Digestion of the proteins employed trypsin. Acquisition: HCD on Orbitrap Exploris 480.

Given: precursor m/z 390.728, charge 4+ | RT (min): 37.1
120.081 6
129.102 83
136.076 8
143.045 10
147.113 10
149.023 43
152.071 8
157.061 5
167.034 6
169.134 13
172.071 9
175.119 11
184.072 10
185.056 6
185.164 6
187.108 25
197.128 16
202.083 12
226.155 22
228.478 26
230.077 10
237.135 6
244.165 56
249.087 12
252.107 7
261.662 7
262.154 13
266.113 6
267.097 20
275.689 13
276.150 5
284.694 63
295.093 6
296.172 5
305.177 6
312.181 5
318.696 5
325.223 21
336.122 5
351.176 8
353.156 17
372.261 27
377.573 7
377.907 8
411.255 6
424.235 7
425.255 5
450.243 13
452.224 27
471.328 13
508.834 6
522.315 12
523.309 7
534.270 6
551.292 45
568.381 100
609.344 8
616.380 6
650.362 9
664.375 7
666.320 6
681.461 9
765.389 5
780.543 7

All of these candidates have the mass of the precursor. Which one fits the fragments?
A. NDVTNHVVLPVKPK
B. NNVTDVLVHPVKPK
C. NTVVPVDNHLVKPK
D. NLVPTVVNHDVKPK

Final answer: A, NDVTNHVVLPVKPK. Count of matched b and y ions: 12 for A, 8 for B, 4 for C and 4 for D.

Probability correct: 0.99
Ion assignments:
147.113: y1
244.165: y2
372.261: y3
471.328: y4
568.381: y5
284.694: y5++
681.461: y6
508.834: y9++
377.573: y10+++
616.380: y11++
411.255: y11+++
230.077: b2
129.102: y1-H2O
226.155: y2-H2O
650.362: b12-NH3++
202.083: a2
325.223: int PVK
351.176: int NHV
353.156: int TNH
450.243: int NHVV
452.224: int VTNH
377.907: y10+++ M+1